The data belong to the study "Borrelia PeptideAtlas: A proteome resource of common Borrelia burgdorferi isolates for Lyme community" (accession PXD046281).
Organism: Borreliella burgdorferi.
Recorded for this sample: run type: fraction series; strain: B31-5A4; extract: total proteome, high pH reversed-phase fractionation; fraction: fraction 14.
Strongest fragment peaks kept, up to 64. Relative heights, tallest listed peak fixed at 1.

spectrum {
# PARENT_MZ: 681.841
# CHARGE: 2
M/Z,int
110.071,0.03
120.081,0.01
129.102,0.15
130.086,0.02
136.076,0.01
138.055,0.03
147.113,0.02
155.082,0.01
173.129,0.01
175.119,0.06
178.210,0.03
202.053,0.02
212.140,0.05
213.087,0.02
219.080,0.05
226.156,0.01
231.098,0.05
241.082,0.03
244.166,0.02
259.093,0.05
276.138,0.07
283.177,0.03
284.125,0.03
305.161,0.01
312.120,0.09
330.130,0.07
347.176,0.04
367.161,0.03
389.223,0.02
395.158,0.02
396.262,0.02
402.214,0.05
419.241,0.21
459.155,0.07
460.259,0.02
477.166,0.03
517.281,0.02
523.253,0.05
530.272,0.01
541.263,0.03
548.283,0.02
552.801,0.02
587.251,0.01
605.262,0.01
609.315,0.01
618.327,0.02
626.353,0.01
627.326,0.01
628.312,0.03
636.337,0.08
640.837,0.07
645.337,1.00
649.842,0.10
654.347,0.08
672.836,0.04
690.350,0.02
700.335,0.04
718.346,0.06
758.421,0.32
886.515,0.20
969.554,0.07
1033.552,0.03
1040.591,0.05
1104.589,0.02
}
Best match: EEAM[+15.9949]KIPEPFR
Estimated confidence: 0.99
Chemical formula: C60H95N15O19S | Monoisotopic mass: 1361.6649 Da | Cleavages seen: 8 of 10 | Neutral mass: 1361.667 Da | Order not shown by the fragments: P9-F10
Peak identities:
* 120.081 = imm(F)
* 175.119 = y1
* 219.080 = int AM[+15.9949]
* 231.098 = a2
* 241.082 = b2-H2O
* 259.093 = b2
* 276.138 = int M[+15.9949]K
* 305.161 = y2-NH3
* 312.120 = b3-H2O
* 330.130 = b3
* 347.176 = int AM[+15.9949]K
* 389.223 = int M[+15.9949]KI
* 402.214 = y3-NH3
* 419.241 = y3
* 459.155 = b4-H2O
* 460.259 = int AM[+15.9949]KI
* 477.166 = b4
* 517.281 = y8++
* 530.272 = y4-H2O
* 541.263 = b5-CH4SO
* 548.283 = y4
* 552.801 = y9++
* 587.251 = b5-H2O
* 605.262 = b5
* 627.326 = y5-H2O
* 628.312 = y5-NH3
* 645.337 = y5
* 649.842 = prec-CH4SO++
* 654.347 = b6-CH4SO
* 672.836 = prec-H2O++
* 690.350 = a6
* 700.335 = b6-H2O
* 718.346 = b6
* 758.421 = y6
* 886.515 = y7
* 969.554 = y8-CH4SO
* 1033.552 = y8
* 1040.591 = y9-CH4SO
* 1104.589 = y9